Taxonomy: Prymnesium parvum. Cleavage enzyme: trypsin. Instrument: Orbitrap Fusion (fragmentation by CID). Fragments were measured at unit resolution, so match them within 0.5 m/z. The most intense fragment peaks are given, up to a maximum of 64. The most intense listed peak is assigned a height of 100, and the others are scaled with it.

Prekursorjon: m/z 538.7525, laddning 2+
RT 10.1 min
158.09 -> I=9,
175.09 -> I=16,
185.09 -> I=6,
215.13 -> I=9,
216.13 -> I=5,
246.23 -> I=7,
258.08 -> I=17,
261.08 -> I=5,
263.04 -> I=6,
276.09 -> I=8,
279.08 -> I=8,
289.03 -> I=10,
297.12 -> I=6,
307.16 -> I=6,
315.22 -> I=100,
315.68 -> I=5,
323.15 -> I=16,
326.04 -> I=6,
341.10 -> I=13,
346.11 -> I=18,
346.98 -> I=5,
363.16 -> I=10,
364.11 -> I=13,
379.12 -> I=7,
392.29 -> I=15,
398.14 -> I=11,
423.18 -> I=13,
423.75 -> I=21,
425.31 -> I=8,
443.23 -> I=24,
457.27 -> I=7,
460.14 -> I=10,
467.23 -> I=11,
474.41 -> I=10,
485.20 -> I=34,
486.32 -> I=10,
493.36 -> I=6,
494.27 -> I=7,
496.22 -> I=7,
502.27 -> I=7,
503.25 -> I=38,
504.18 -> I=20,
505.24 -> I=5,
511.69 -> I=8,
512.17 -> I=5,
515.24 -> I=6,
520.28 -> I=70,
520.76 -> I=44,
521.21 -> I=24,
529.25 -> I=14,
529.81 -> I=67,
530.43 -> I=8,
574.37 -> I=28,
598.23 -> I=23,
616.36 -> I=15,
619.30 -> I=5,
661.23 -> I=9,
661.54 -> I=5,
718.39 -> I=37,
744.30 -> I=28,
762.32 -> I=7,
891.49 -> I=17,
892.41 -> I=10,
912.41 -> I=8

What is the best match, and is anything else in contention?
ETQGSMQPAK
Reliability: 99%
Alternative assignments: none

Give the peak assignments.
297.12 (y3-H2O), 315.22 (y3), 341.10 (b3-H2O), 398.14 (b4-H2O), 423.75 (y8++), 425.31 (y4-H2O), 443.23 (y4), 474.41 (y9++), 485.20 (b5-H2O), 486.32 (b5-H2O M+1), 503.25 (b5), 529.81 (parent-H2O++), 574.37 (y5), 616.36 (b6-H2O), 661.23 (y6), 718.39 (y7), 744.30 (b7-H2O), 762.32 (b7), 912.41 (b9-H2O)

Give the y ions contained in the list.
y3, y4, y5, y6, y7, y8 and y9.

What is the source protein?
HTH myb-type domain-containing protein (AB1Y20_007865, A0AB34IT42), residues 199 to 208.